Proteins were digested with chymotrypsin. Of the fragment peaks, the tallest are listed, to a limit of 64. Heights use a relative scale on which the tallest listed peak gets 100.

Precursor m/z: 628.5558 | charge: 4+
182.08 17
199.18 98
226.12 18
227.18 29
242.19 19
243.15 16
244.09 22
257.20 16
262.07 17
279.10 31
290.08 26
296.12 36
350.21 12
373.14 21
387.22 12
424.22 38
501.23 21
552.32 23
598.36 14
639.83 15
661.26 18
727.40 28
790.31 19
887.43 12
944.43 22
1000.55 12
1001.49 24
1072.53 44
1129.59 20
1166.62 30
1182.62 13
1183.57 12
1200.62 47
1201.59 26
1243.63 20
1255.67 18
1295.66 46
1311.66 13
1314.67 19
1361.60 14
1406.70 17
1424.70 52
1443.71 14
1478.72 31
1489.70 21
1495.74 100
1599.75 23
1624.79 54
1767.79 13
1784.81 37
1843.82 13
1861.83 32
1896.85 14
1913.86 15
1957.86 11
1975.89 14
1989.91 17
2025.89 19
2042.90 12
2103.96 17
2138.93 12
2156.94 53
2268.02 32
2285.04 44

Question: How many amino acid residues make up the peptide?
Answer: 20 residues.

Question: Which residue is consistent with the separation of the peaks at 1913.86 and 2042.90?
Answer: They sit 129.04 apart, and that matches glutamate (E) (residue mass 129.04).

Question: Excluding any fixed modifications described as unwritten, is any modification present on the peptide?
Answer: Yes, carbamidomethylation on C7.

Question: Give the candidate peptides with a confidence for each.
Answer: LLKNEEC[Carbamidomethyl]EAEEERLSEKKNY
Reliability: very high, 99%
Lower-ranked matches: none close

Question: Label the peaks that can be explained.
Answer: 182.08 -> y1 +Y, 296.12 -> y2 +N, 424.22 -> y3 +K, 552.32 -> y4 +K, 1166.62 -> y9, 1295.66 -> y10 +E, 1424.70 -> y11 +E, 1495.74 -> y12 +A, 1624.79 -> y13 +E, 1784.81 -> y14 +C[Carbamidomethyl], 1913.86 -> y15 +E, 2042.90 -> y16 +E, 2156.94 -> y17 +N, 2285.04 -> y18 +K, 227.18 -> b2 +LL, 598.36 -> b5 +KNE, 727.40 -> b6 +E, 887.43 -> b7 +C[Carbamidomethyl], 279.10 -> y2-NH3, 639.83 -> y10-NH3^2+, 1406.70 -> y11-H2O, 1478.72 -> y12-NH3, 1767.79 -> y14-NH3, 1896.85 -> y15-NH3, 2025.89 -> y16-NH3, 2138.93 -> y17-H2O, 2268.02 -> y18-NH3, 199.18 -> a2, 242.19 -> int LK, 243.15 -> int KN, 244.09 -> int NE, 257.20 -> int KK, 290.08 -> int EC[Carbamidomethyl], 373.14 -> int NEE, 501.23 -> int KNEE